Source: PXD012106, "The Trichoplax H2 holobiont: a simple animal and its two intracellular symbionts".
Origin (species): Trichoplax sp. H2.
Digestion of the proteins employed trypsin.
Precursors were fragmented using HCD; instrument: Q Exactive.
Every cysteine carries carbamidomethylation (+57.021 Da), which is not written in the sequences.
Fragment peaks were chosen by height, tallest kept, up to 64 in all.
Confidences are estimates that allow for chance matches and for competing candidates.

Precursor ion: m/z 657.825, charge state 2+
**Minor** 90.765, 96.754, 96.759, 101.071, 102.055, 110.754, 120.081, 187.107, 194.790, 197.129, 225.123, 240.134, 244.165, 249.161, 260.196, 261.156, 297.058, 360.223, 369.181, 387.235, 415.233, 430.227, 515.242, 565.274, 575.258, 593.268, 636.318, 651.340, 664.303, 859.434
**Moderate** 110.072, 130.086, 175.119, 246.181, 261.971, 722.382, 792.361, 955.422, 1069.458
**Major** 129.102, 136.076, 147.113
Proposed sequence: (pyro)-QLGSSHAQYNVK
Confidence: 99%
Lower-ranked matches: none close
PTMs: cyclisation to pyroglutamate on the N-terminus
Elemental formula: C57H87N17O19
Theoretical neutral mass: 1313.6364 Da
Share of listed intensity explained: 75%
From protein: Globin domain-containing protein (TRIADDRAFT_59832, B3S6K0)
Residues: 91-102
Order not fixed by the main ion series: Q1-L2, G3-S4
Annotation:
  101.071 Imm-Q
  110.072 Imm-H
  129.102 y1-H2O
  130.086 y1-NH3
  136.076 Imm-Y
  147.113 y1
  197.129 a2
  225.123 b2
  246.181 y2
  360.223 y3
  369.181 b4
  430.227 y7++
  565.274 a6
  575.258 b6-H2O
  593.268 b6
  651.340 y5
  664.303 b7
  722.382 y6
  792.361 b8
  859.434 y7
  955.422 b9
  1069.458 b10